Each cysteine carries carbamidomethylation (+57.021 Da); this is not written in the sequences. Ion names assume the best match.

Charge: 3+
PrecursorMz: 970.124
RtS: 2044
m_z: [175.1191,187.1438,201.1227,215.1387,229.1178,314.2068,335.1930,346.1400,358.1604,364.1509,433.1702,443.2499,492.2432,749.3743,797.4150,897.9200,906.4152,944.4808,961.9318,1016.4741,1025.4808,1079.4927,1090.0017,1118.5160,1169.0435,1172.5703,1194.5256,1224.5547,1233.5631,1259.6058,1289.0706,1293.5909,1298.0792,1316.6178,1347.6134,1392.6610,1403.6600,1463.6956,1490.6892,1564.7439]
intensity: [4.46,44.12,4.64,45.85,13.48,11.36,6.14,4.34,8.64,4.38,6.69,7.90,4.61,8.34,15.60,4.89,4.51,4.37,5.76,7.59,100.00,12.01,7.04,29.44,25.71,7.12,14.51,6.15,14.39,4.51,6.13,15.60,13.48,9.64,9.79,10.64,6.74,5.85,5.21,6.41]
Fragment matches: 175.1191 [y1+] | 492.2432 [y4+] | 749.3743 [y6+] | 1079.4927 [y9+] | 1194.5256 [y10+] | 1293.5909 [y11+] | 1392.6610 [y12+] | 1463.6956 [y13+] | 1564.7439 [y14+] | 897.9200 [y16++] | 1025.4808 [y19++] | 1090.0017 [y20++] | 1118.5160 [y21++] | 1169.0435 [y22++] | 1233.5631 [y23++] | 1298.0792 [y24++] | 1347.6134 [y25++] | 215.1387 [b2+] | 314.2068 [b3+] | 443.2499 [b4+] | 1016.4741 [y19-H2O++] | 1224.5547 [y23-H2O++] | 1289.0706 [y24-H2O++] | 187.1438 [a2+] | 201.1227 [internal-VE-CO] | 229.1178 [internal-VE] | 358.1604 [internal-VEE]
Ranked matches: {"TIVEETGEPSATETAVVDNTDKESTER": "99%"}
Modifications: none
Formula: C118H194N32O53
Intensity explained: 84%
Cleavages seen: 17 of 26
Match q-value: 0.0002

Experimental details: Protein cleavage by trypsin. For these spectra the fragmentation method was HCD.